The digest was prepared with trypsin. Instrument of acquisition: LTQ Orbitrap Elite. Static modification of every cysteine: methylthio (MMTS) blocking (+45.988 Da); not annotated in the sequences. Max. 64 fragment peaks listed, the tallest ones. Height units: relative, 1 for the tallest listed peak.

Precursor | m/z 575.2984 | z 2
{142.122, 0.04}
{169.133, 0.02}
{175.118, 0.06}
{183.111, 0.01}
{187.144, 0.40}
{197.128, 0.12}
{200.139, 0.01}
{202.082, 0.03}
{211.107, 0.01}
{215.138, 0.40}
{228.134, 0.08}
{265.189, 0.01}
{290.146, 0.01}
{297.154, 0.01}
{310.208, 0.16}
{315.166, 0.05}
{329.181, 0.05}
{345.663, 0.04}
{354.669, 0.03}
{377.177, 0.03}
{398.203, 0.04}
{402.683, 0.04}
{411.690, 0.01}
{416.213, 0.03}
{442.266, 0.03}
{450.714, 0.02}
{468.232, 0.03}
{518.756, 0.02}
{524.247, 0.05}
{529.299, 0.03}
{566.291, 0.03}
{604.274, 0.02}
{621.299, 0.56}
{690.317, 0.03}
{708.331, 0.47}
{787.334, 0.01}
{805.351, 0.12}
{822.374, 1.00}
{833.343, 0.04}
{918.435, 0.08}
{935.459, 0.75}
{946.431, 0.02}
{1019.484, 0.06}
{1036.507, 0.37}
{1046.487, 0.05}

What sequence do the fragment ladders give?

In neutral form, the 2+ precursor at m/z 575.2984 has a mass of 1148.582 Da.

y series, C-terminal end first, starting from the mass of water plus a proton (19.018):
y1 175.118: +156.100 = R
y2 290.146: +115.028 = D
y3 377.177: +87.031 = S
y4 524.247: +147.070 = F
y5 621.299: +97.052 = P
y6 708.331: +87.032 = S
y7 822.374: +114.043 = N
y8 935.459: +113.085 = L/I
y9 1036.507: +101.048 = T
Delta mass, final y ion to intact peptide (MH+): 113.08 = L/I

Stepping through the b ions from the N-terminus, beginning from a proton (1.007):
b2 215.138: +214.131 = a gap consistent with L/I + T
b4 442.266: +227.128 = a gap consistent with A + R, or L/I + N, or Q + V
b5 529.299: +87.033 = S

Match = ITINSPFSDR, mass (calc.) = 1148.583 Da. Telling L from I takes more than these masses.

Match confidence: 99%
Marked peaks:
- y(1), 175.118
- a(2), 187.144
- b(2)-H2O, 197.128
- int(IN-CO), 200.139
- int(NS), 202.082
- b(2), 215.138
- int(IN), 228.134
- y(2), 290.146
- int(INS-H2O), 297.154
- int(INS), 315.166
- int(TIN), 329.181
- y(6)-H2O²⁺, 345.663
- y(6)²⁺, 354.669
- y(3), 377.177
- y(7)-H2O²⁺, 402.683
- y(7)²⁺, 411.690
- int(TINS), 416.213
- b(4), 442.266
- y(8)²⁺, 468.232
- y(9)²⁺, 518.756
- y(4), 524.247
- b(5), 529.299
- p-H2O²⁺, 566.291
- y(5)-NH3, 604.274
- y(5), 621.299
- y(6)-H2O, 690.317
- y(6), 708.331
- y(7)-NH3, 805.351
- y(7), 822.374
- y(8)-NH3, 918.435
- y(8), 935.459
- y(9)-NH3, 1019.484
- y(9), 1036.507